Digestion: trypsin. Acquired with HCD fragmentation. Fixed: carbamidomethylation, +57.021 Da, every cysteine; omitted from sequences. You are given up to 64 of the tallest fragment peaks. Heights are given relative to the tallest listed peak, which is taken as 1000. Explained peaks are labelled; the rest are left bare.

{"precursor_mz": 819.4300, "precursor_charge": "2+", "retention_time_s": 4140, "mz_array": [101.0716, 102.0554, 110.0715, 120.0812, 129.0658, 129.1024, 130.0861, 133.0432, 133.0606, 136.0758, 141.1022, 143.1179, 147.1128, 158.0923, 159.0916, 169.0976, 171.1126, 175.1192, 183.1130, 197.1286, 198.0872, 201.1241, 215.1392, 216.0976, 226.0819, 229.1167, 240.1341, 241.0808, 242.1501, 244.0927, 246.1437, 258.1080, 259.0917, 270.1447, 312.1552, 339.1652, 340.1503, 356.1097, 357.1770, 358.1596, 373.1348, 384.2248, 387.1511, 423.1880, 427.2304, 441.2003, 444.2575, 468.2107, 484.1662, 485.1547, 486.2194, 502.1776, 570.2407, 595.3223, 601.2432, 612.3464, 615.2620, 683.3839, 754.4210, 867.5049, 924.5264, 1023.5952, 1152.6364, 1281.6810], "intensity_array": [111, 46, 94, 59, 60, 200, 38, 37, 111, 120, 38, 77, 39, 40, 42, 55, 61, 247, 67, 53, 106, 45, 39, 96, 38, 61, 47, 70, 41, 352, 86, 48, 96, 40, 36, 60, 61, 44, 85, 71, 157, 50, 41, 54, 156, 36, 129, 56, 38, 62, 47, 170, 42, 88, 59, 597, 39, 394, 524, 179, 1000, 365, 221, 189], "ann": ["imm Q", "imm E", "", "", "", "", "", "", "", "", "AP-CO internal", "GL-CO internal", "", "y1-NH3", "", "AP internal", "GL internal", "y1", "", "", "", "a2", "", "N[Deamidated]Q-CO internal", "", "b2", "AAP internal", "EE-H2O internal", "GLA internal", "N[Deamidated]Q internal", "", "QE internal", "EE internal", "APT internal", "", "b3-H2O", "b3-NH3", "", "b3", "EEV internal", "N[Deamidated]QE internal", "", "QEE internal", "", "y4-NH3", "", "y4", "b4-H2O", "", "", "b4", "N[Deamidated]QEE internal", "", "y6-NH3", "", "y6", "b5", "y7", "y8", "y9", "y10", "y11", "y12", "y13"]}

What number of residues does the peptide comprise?
It has 16 residues.

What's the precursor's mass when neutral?
Result 1636.845 Da; calc: (m/z − 1.00728) × 2.

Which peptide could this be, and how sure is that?
IN[Deamidated]QEEVGLAAPAPTAR
Reliability: 98%